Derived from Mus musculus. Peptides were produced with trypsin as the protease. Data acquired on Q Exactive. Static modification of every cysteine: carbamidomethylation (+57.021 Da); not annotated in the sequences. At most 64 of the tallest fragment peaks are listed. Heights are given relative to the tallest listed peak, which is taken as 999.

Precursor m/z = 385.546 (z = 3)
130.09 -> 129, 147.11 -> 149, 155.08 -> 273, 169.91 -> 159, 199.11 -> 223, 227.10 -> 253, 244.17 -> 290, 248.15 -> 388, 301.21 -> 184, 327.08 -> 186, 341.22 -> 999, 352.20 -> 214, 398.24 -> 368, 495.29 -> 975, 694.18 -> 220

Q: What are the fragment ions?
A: [(147.11, "y1 +K"), (244.17, "y2 +P"), (341.22, "y3 +P"), (398.24, "y4 +G"), (495.29, "y5 +P"), (248.15, "y5^2+"), (130.09, "y1-NH3"), (155.08, "internal PG")]

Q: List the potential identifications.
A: {"VKVM[Oxidation]DAPGPPK": "99%"}

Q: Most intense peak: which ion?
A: m/z: 341.22 | Ion: y3 | Description: the last 3 residues (PPK), charge 1+

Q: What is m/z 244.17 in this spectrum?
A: m/z 244.17 is assigned as y2, that is, the last 2 residues (PK), charge 1+.

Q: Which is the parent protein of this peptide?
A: Titin (Ttn, A2ASS6), residues 17695 to 17705.